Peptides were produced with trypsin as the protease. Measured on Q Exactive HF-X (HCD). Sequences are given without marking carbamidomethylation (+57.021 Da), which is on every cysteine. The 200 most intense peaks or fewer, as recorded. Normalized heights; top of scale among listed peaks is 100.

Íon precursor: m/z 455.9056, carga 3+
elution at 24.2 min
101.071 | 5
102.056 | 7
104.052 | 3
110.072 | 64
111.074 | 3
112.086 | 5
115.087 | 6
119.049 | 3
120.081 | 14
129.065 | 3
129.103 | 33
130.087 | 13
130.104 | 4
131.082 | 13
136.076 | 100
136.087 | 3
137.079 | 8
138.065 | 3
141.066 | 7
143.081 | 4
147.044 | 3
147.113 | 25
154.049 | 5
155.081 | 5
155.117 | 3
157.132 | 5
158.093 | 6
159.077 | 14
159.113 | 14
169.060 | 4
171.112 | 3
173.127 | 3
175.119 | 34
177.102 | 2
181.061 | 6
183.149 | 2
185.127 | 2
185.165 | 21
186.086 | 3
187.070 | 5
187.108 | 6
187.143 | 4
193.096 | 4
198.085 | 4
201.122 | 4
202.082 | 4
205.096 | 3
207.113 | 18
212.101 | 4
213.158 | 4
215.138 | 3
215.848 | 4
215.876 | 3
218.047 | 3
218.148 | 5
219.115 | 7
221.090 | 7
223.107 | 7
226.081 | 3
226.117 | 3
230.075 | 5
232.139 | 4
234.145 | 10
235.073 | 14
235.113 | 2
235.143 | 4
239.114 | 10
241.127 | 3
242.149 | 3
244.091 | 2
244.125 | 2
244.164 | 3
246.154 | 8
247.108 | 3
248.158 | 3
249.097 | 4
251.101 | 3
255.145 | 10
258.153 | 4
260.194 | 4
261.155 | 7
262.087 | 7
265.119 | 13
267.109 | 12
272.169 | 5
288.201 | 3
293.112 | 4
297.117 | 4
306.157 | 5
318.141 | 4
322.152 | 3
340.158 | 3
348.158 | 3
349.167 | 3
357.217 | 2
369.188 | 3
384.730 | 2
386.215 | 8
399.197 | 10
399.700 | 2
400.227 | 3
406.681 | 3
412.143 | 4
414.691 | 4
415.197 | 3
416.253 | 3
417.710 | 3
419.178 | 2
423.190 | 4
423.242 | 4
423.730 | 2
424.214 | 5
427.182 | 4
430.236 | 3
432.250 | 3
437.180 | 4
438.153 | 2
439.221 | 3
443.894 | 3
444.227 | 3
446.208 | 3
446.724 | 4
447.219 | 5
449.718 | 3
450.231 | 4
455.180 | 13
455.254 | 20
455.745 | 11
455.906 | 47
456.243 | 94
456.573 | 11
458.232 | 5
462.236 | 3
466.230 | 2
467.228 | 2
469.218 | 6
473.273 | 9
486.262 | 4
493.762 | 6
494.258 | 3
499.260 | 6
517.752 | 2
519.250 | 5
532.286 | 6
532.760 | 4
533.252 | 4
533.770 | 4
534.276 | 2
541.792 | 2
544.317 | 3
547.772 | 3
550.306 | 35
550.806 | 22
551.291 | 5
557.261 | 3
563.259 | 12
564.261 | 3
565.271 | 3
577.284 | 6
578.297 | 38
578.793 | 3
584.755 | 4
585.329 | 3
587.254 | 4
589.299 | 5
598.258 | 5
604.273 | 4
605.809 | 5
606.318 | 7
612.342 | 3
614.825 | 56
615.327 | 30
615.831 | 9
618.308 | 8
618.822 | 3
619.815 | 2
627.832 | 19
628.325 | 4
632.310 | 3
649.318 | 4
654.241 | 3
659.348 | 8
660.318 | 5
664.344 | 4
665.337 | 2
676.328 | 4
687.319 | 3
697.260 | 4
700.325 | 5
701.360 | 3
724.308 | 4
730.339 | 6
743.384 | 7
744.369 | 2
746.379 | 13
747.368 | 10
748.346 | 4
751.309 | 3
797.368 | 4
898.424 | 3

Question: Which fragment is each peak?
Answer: 175.119 = y1, 272.169 = y2, 532.286 = y4, 743.384 = y6, 493.762 = y8^2, 550.306 = y9^2, 614.825 = y10^2, 267.109 = b2, 417.710 = b7^2, 547.772 = b9^2, 158.093 = y1-NH3, 255.145 = y2-NH3, 541.792 = y9-NH3^2, 249.097 = b2-H2O, 239.114 = a2, 450.231 = precursor-NH3^3, 455.906 = precursor^3, 102.056 = immonium E, 110.072 = immonium H, 112.086 = immonium R-NH3, 136.076 = immonium Y, 111.074 = immonium H iso1, 137.079 = immonium Y iso1, 550.806 = y9^2 iso1, 615.327 = y10^2 iso1, 615.831 = y10^2 iso2

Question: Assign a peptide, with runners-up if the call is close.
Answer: HEISRPNPYPR [0.99]

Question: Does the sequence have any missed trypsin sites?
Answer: The peptide contains none.

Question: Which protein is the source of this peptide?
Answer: O-fucosyltransferase family protein (Esi_0078_0067, D8LT53), residues 49 to 59.